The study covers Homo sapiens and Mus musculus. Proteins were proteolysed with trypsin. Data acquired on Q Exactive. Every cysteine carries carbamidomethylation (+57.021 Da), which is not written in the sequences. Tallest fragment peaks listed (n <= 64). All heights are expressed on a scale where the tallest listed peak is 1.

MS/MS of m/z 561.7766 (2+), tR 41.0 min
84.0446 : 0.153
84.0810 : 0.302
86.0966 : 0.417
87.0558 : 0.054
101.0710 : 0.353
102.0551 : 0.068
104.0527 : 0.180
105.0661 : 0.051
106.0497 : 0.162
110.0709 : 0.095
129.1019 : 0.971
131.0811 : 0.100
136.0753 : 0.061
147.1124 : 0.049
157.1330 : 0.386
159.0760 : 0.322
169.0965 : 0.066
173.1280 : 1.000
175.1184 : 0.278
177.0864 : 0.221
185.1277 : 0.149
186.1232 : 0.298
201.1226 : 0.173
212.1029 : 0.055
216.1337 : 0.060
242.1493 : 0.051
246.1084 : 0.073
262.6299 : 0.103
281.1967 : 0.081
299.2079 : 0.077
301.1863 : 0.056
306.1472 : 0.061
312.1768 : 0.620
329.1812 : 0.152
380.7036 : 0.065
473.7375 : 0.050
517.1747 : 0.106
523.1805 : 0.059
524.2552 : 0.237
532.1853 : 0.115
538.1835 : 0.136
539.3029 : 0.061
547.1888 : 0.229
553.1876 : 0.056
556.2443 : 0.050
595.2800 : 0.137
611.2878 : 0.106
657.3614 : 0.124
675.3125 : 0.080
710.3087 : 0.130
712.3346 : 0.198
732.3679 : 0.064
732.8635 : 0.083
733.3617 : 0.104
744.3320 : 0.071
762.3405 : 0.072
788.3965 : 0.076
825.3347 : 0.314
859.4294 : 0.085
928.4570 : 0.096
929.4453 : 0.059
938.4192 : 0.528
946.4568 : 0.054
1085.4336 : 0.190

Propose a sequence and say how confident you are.
ALSKQEMASAS 0.99

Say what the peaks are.
* 106.0497 = y1
* 177.0864 = y2
* 938.4192 = y9
* 185.1277 = b2
* 657.3614 = b6
* 329.1812 = b6^2
* 788.3965 = b7
* 859.4294 = b8
* 946.4568 = b9
* 473.7375 = b9^2
* 159.0760 = y2-18
* 246.1084 = y3-18
* 928.4570 = b9-18
* 929.4453 = b9-17
* 157.1330 = a2
* 84.0446 = imm(E-18)
* 84.0810 = imm(K-17)
* 86.0966 = imm(L/I)
* 101.0710 = imm(Q)
* 102.0551 = imm(E)
* 104.0527 = imm(M)

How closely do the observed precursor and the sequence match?
Calculated m/z 561.7766 implies an error of 0.0 ppm.

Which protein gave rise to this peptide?
Heterogeneous nuclear ribonucleoprotein A1 (HNRNPA1, P09651, Homo sapiens), residues 180 to 190; the same sequence is also encoded elsewhere (other genes: 3).